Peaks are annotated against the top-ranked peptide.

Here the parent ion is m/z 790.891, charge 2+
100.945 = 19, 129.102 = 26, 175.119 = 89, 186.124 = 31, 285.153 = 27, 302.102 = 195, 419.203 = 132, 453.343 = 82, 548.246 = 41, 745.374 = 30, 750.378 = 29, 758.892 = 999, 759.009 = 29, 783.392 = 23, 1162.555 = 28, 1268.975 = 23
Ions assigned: y1 (175.119) | y10 (1162.555) | b3 (419.203) | b4 (548.246) | parent-64(2+) (758.892)
First choice: RFDEPTGETILM[Oxidation]R, 90%
Modified residues: oxidation on M12; Molecular formula: C67H109N19O23S; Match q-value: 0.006; Source protein: Aspartyl/glutamyl-tRNA(Asn/Gln) amidotransferase subunit B (gatB, A0A3Q8CX12); Location: 248-260

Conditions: Proteins were cut into peptides with trypsin. The mass spectrometer used was Q Exactive HF, with HCD as the fragmentation method.